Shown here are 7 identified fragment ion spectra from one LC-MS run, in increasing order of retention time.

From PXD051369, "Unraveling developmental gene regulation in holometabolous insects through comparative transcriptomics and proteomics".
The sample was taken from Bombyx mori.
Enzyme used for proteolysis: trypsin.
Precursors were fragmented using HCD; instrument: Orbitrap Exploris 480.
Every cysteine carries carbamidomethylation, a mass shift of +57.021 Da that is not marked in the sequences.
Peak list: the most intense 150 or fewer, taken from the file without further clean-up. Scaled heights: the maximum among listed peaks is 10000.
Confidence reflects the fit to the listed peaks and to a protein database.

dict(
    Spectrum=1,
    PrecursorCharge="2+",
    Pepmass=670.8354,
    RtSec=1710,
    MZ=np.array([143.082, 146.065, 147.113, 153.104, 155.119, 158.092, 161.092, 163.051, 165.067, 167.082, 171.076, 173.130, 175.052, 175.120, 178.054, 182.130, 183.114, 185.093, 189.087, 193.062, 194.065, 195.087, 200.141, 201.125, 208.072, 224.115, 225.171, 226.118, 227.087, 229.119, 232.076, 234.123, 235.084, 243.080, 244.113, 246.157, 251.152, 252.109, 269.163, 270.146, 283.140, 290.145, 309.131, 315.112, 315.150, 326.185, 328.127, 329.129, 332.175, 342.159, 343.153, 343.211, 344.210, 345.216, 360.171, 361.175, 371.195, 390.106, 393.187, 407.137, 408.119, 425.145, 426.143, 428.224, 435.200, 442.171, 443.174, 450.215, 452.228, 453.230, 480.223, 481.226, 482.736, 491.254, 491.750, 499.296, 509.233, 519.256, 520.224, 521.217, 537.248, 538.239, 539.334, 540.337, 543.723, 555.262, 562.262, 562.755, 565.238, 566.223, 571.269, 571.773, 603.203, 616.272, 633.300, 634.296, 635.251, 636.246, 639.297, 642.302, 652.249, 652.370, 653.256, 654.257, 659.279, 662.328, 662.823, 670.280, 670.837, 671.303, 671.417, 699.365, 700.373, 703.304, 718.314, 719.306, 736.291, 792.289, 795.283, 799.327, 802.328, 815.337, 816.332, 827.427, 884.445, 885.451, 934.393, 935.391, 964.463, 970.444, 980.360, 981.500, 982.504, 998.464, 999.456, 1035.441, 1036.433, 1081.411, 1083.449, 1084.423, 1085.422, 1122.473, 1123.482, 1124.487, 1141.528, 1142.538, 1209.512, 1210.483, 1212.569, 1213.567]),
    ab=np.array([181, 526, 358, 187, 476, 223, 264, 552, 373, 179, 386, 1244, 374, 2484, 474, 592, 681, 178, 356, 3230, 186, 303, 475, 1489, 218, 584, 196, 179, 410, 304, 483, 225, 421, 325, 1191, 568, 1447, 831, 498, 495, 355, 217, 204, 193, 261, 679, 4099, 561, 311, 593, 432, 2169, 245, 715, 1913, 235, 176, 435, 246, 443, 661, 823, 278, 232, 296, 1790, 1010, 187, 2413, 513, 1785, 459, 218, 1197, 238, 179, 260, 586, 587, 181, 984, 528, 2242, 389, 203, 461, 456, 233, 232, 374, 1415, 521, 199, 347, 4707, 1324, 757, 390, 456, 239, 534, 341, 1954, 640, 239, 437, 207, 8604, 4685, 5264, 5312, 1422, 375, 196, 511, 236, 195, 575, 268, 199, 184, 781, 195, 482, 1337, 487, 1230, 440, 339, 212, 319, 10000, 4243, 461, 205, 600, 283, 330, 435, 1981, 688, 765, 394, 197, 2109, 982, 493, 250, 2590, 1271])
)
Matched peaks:
y1-NH3	158.092
y1	175.120
b2-H2O	182.130
b2-NH3	183.114
b2	200.141
y2	246.157
internal PGQ	283.140
internal CPG	315.112
y3-NH3	326.185
internal ACP	329.129
a3	332.175
b3-H2O	342.159
y3	343.211
b3	360.171
b3 iso1	361.175
internal CPGQ	443.174
y9-NH3^2+	482.736
y9^2+	491.254
y5	539.334
y5 iso1	540.337
y10-NH3^2+	562.755
y10^2+	571.269
y10^2+ iso1	571.773
internal PGQCPV	639.297
b6	642.302
precursor-NH3^2+	662.328
precursor^2+	670.837
y6	699.365
y6 iso1	700.373
y7	827.427
y8	884.445
y8 iso1	885.451
y9	981.500
y9 iso1	982.504
b9	998.464
y10	1141.528
y10 iso1	1142.538
y11	1212.569
y11 iso1	1213.567
Suggested sequence: KACPGQCPVPAR
Estimated probability: 99%
Modifications: only the fixed ones; Intensity explained: 38%; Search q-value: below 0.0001; Order not shown by the fragments: P8-V9

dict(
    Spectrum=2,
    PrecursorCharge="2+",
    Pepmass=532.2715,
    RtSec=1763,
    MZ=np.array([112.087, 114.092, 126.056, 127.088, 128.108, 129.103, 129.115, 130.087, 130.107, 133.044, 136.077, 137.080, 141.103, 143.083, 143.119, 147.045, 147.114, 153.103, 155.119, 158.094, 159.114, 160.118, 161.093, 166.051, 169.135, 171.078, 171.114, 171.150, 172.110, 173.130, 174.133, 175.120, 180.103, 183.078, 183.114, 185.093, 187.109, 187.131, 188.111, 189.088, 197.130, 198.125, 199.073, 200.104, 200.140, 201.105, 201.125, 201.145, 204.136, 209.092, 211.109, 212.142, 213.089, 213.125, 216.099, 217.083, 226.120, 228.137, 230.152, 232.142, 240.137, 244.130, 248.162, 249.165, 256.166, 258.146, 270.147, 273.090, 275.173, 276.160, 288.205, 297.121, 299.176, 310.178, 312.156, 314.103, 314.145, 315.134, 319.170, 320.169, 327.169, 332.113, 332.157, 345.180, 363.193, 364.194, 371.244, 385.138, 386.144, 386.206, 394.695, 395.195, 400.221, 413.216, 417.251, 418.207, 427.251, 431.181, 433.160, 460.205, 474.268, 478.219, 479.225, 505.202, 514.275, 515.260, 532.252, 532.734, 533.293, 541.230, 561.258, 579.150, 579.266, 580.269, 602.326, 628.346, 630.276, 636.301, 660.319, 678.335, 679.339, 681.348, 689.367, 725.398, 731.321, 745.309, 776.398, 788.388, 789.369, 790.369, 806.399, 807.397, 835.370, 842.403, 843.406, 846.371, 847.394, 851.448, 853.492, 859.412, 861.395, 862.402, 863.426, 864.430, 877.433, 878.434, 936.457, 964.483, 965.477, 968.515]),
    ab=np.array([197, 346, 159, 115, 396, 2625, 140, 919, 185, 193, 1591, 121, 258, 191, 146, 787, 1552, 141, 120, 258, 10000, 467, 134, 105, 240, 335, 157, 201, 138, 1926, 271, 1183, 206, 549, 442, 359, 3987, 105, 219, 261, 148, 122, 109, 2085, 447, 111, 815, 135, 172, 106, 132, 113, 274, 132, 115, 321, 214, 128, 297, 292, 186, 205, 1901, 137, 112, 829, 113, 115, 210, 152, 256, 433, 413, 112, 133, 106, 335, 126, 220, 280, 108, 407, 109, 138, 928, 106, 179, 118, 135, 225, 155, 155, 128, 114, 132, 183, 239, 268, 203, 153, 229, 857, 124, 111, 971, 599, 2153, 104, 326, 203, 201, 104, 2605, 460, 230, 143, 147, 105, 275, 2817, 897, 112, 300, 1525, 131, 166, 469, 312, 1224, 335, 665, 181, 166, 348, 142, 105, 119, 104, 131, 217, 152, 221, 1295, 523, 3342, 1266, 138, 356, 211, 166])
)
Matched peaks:
y1-H2O	129.103
y1-NH3	130.087
y1-H2O iso1	130.107
internal VA-CO	143.119
y1	147.114
a2	159.114
a2 iso1	160.118
internal VA	171.114
internal AQ-CO	172.110
internal VT-CO	173.130
internal VT-CO iso1	174.133
internal VT-H2O	183.114
b2	187.109
b2 iso1	188.111
internal TD-CO	189.088
internal TD-H2O	199.073
internal AQ	200.104
internal QV-CO	200.140
internal VT	201.125
internal QV-CO iso1	201.145
internal TD	217.083
internal QV	228.137
a3	230.152
b3-H2O	240.137
y2	248.162
y2 iso1	249.165
b3	258.146
internal VAQ	299.176
internal TDD-H2O	314.103
internal TDD	332.113
y3-H2O	345.180
y3	363.193
y3 iso1	364.194
b4	386.206
y7-H2O^2+	394.695
y7-H2O^2+ iso1	395.195
internal AQVT	400.221
internal VTDD	431.181
internal TDDT	433.160
y4-H2O	460.205
y4	478.219
y4 iso1	479.225
y5-H2O	561.258
y5	579.266
y5 iso1	580.269
y6-H2O	660.319
y6	678.335
y6 iso1	679.339
y7-H2O	788.388
y7-NH3	789.369
y7-NH3 iso1	790.369
y7	806.399
y7 iso1	807.397
y8	877.433
y8 iso1	878.434
Suggested sequence: SVAQVTDDTK
Estimated probability: 99%
Modifications: none; Intensity explained: 65%; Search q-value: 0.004; Species: Bombyx mori; Order not shown by the fragments: S1-V2

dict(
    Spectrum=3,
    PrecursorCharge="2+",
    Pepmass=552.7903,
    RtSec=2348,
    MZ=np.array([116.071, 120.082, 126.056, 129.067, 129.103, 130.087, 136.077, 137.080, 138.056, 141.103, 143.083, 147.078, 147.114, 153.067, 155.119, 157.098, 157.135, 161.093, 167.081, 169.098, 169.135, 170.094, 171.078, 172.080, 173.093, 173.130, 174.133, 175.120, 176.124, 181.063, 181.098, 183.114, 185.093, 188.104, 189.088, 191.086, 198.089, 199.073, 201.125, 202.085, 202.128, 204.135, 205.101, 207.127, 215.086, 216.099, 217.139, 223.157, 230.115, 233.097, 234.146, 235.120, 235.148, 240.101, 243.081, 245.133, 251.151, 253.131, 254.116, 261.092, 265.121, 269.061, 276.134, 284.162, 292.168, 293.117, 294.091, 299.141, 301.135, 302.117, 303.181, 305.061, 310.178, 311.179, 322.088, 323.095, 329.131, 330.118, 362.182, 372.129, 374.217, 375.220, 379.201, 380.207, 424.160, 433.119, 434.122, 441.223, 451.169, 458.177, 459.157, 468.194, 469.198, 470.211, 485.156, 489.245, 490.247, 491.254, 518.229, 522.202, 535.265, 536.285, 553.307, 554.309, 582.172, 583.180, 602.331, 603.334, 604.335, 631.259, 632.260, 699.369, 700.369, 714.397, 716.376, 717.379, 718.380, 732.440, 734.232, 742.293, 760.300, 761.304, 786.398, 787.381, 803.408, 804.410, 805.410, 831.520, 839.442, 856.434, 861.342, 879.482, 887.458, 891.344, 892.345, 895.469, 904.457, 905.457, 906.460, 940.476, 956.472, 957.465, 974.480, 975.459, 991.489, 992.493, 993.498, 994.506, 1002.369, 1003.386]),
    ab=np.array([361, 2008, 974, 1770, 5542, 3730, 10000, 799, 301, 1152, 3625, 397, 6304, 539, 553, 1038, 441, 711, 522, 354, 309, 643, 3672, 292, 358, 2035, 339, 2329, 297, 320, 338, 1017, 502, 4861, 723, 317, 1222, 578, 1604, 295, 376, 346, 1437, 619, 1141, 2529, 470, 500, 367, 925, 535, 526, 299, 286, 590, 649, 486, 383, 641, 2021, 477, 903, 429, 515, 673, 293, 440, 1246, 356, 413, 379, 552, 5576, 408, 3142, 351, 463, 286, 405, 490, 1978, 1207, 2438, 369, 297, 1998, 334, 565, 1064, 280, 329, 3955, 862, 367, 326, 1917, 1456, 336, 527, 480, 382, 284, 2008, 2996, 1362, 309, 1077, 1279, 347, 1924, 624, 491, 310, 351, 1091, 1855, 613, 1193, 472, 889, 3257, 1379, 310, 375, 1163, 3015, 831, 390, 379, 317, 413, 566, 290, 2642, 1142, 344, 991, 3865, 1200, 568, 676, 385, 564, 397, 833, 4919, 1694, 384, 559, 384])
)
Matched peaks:
a2	173.130
a2 iso1	174.133
y1	175.120
y1 iso1	176.124
b2-H2O	183.114
b2	201.125
b2 iso1	202.128
b3-H2O	284.162
y2	303.181
y3	374.217
y4	489.245
y5	602.331
y6	716.376
y7	803.408
y8	904.457
y9	991.489
Suggested sequence: ISTSNLDAQR
Estimated probability: 90%
Modifications: none; Intensity explained: 10%; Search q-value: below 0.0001; Species: Bombyx mori; Order not shown by the fragments: none

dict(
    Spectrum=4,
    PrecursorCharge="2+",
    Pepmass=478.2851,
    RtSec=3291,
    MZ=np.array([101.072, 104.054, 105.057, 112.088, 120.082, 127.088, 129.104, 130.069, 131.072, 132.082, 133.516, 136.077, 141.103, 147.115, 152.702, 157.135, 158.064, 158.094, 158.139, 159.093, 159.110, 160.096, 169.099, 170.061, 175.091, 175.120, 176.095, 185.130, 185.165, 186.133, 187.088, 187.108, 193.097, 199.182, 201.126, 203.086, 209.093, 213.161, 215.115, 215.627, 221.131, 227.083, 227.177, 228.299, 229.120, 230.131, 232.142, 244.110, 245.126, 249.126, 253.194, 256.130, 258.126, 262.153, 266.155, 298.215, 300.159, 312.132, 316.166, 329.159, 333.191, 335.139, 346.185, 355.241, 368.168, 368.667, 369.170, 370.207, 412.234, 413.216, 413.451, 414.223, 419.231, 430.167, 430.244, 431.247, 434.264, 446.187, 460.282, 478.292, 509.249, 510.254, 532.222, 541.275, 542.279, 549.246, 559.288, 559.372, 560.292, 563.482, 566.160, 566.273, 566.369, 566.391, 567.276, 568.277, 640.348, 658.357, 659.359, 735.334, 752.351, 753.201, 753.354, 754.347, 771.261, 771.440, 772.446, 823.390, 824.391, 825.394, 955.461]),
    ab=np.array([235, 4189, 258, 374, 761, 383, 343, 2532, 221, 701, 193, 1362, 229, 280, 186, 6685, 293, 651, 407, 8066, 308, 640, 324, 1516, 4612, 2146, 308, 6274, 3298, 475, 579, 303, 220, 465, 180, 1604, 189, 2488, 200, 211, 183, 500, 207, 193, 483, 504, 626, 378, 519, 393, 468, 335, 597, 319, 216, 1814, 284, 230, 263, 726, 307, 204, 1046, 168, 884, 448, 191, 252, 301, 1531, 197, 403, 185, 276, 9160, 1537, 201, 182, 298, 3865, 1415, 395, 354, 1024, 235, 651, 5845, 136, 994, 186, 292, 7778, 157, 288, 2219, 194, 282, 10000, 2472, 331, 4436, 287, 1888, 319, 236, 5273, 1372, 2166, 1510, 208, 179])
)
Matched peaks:
R-NH3 immonium	112.088
internal PA-CO	141.103
a2	157.135
y1-NH3	158.094
a2 iso1	158.139
internal PA	169.099
y1	175.120
b2	185.130
internal IV-CO	185.165
b2 iso1	186.133
internal LI-CO	199.182
internal VE-CO	201.126
internal IV	213.161
y4^2+	215.627
internal LI	227.177
internal VE	229.120
y2-NH3	245.126
internal PAS	256.130
y2	262.153
b3	298.215
y3-NH3	316.166
y3	333.191
y4-H2O	412.234
y4-NH3	413.216
y4-NH3 iso1	414.223
y4	430.244
y4 iso1	431.247
y5-H2O	541.275
y5-H2O iso1	542.279
y5	559.288
y5 iso1	560.292
y6-H2O	640.348
y6	658.357
y6 iso1	659.359
y7	771.440
y7 iso1	772.446
Suggested sequence: ALIVEPASR
Estimated probability: 99%
Modifications: none; Intensity explained: 50%; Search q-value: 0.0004; Order not shown by the fragments: A1-L2
Another precursor seems to contribute: MAWGYNGR/2 at m/z 477.72, with b2 203.086, y2 232.142, y3 346.185, b4 446.187, y4 509.249, y5 566.273, y6 752.351, y7 823.390

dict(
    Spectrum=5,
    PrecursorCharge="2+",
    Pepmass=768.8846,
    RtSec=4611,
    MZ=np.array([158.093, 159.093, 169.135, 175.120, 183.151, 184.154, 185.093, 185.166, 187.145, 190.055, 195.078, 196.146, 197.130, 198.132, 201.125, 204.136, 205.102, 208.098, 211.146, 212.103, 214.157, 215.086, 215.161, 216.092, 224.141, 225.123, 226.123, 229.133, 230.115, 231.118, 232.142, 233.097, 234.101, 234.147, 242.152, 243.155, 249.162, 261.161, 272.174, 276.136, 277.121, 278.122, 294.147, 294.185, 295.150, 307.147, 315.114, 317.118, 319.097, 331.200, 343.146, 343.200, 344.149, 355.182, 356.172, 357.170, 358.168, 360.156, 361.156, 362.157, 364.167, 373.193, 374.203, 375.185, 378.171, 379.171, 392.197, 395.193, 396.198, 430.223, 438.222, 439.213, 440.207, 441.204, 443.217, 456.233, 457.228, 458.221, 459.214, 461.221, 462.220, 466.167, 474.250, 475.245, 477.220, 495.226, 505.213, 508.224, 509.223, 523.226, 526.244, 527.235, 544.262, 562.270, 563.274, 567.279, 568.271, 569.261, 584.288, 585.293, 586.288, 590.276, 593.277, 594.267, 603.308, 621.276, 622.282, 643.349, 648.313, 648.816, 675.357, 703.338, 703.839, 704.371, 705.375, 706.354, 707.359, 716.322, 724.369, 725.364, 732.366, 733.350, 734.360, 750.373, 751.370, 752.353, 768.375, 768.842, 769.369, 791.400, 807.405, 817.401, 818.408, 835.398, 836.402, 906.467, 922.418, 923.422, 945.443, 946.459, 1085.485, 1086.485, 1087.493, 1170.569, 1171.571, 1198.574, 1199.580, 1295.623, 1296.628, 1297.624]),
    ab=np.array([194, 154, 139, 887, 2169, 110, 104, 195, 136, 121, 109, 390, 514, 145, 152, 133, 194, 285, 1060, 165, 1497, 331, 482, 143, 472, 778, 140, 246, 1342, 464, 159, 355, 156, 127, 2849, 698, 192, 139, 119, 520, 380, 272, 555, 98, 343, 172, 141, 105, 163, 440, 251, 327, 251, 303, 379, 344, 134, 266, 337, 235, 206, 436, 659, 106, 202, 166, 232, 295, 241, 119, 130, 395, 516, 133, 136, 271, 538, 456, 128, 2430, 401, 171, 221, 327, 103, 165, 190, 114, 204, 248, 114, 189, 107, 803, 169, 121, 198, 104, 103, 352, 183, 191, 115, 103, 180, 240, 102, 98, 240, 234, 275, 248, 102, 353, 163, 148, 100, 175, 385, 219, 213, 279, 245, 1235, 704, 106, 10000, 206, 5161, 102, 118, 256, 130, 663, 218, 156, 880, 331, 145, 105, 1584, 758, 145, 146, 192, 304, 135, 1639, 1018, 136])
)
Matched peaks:
a2	214.157
a2 iso1	215.161
b2-H2O	224.141
b2-NH3	225.123
b2	242.152
b2 iso1	243.155
y2	307.147
internal PGC	315.114
internal SCI-H2O	343.146
internal SCI	361.156
y3	364.167
y4	461.221
y5-H2O	544.262
y5	562.270
y5 iso1	563.274
internal PIYSC	621.276
internal PIYSC iso1	622.282
y11^2+	648.313
y11^2+ iso1	648.816
y6	675.357
y12-H2O^2+	703.338
y12-H2O^2+ iso1	703.839
internal PIYSCI	734.360
y8	922.418
y8 iso1	923.422
y9	1085.485
y9 iso1	1086.485
y9 iso2	1087.493
y10	1198.574
y10 iso1	1199.580
y11	1295.623
y11 iso1	1296.628
y11 iso2	1297.624
Suggested sequence: IQPIYSCITPGCK
Estimated probability: 99%
Modifications: only the fixed ones; Intensity explained: 30%; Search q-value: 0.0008; Species: Bombyx mori; Order not shown by the fragments: I1-Q2, S6-C7, C12-K13

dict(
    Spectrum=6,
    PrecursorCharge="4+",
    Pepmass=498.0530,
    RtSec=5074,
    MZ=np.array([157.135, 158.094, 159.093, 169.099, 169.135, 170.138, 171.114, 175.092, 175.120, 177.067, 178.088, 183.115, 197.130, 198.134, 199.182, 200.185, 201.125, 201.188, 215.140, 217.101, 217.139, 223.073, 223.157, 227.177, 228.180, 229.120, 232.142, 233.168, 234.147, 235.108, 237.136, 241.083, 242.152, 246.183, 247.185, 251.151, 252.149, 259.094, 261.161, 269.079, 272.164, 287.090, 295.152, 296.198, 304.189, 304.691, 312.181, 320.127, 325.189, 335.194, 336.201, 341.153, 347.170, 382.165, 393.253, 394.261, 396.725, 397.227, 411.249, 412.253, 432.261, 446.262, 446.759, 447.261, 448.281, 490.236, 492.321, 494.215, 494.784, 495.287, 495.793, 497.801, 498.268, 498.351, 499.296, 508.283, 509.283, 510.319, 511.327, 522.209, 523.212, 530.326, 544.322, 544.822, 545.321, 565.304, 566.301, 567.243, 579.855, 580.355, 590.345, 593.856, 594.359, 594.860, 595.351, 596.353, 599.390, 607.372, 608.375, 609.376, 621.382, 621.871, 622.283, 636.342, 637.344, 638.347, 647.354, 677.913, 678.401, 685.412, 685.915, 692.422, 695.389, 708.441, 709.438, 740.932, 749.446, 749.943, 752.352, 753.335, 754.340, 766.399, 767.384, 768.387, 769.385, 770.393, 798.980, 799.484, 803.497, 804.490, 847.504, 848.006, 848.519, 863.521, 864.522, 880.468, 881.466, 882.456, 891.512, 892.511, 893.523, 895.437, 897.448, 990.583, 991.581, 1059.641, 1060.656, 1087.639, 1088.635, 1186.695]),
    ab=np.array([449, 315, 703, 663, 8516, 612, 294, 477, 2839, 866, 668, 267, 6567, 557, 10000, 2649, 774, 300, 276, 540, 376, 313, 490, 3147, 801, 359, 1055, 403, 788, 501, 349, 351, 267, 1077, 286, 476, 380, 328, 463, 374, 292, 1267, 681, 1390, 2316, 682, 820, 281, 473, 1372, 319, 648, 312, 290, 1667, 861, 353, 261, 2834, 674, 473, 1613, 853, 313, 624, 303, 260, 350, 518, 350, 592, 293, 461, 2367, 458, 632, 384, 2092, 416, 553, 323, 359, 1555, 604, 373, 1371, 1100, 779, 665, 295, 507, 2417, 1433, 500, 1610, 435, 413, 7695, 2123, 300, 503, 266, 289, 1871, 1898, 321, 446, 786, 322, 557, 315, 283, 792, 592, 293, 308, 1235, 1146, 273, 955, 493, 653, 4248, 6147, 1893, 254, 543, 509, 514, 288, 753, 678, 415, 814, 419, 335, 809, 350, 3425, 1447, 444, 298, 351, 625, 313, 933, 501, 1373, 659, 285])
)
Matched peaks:
y1-NH3	158.094
a2	169.135
a2 iso1	170.138
y1	175.120
b2	197.130
b2 iso1	198.134
internal VH	237.136
y2-NH3	295.152
b3	296.198
y5^2+	304.189
y5^2+ iso1	304.691
y2	312.181
internal PVQ	325.189
b4	393.253
y3	411.249
y3 iso1	412.253
b5	492.321
b9^2+	495.793
y4	510.319
b10^2+	544.322
b10^2+ iso1	544.822
b10^2+ iso2	545.321
y5-NH3	590.345
b11^2+	593.856
b11^2+ iso1	594.359
b11^2+ iso2	594.860
y5	607.372
y5 iso1	608.375
y5 iso2	609.376
y12^2+	685.412
y12^2+ iso1	685.915
internal PVQVDR	695.389
y13-NH3^2+	740.932
y13^2+	749.446
y13^2+ iso1	749.943
y14^2+	798.980
y14^2+ iso1	799.484
y7	803.497
y15^2+	847.504
y15^2+ iso1	848.006
b9	990.583
b9 iso1	991.581
a10	1059.641
b10	1087.639
b10 iso1	1088.635
b11	1186.695
Suggested sequence: VPVPVQVDRPVPVPVVHR
Estimated probability: 99%
Modifications: none; Intensity explained: 42%; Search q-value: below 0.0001; Order not shown by the fragments: V1-P2, V7-R9, P12-V13

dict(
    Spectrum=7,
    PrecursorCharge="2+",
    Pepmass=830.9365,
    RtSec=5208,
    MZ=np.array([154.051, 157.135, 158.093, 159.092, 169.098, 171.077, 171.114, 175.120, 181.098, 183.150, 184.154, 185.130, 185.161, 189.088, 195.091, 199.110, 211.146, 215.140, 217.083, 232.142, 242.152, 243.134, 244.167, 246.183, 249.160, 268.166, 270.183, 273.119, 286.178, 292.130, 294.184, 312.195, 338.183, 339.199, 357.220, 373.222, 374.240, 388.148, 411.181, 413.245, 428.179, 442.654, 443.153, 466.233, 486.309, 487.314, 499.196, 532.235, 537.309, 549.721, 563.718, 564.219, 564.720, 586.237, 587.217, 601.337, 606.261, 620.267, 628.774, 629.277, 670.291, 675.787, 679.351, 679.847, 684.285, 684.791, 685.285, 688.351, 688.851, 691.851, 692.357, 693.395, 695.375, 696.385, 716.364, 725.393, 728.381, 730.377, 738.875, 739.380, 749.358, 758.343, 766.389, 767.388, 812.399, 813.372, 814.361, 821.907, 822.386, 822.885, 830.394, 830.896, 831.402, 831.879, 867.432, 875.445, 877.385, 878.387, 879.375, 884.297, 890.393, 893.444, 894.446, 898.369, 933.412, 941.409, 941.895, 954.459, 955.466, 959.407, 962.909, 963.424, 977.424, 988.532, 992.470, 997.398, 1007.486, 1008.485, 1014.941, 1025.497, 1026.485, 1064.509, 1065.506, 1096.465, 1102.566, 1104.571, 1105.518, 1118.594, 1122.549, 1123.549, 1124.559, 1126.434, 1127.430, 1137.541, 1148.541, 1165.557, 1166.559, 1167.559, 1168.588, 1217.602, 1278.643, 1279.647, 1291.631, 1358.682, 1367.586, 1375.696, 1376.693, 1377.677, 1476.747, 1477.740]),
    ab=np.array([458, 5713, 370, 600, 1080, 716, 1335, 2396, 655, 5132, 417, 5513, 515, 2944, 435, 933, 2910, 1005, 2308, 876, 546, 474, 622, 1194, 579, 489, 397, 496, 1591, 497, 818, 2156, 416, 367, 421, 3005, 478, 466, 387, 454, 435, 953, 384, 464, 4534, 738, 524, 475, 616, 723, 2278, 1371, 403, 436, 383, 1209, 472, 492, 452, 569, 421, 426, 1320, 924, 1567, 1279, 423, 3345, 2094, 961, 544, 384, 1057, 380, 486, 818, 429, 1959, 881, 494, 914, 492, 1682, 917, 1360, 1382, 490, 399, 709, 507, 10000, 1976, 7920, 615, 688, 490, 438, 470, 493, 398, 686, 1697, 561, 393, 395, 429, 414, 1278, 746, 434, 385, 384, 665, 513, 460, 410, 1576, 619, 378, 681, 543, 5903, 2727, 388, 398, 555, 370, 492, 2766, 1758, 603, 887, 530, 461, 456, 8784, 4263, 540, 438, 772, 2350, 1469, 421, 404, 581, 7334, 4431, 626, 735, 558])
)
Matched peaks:
a2	157.135
y1-NH3	158.093
internal TP-CO	171.114
y1	175.120
internal TP-H2O	181.098
internal PL-CO	183.150
internal PL-CO iso1	184.154
b2	185.130
internal TP	199.110
internal PL	211.146
internal IT	215.140
b3-H2O	268.166
internal TGN	273.119
b3	286.178
internal ITP-H2O	294.184
internal ITP	312.195
y3	373.222
internal TPLT	413.245
y4	486.309
y4 iso1	487.314
y5	601.337
y12-H2O^2+	679.351
y12-H2O^2+ iso1	679.847
y12^2+	688.351
y12^2+ iso1	688.851
y6	730.377
y13^2+	738.875
y13^2+ iso1	739.380
y7	893.444
y7 iso1	894.446
y8	1007.486
y8 iso1	1008.485
y9	1064.509
y9 iso1	1065.506
y10	1165.557
y10 iso1	1166.559
y10 iso2	1167.559
y11	1278.643
y11 iso1	1279.647
y12	1375.696
y12 iso1	1376.693
y13	1476.747
y13 iso1	1477.740
Suggested sequence: AITPLTGNYEDLPTR
Estimated probability: 99%
Modifications: none; Intensity explained: 51%; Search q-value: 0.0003; Species: Bombyx mori; Order not shown by the fragments: A1-I2, P13-T14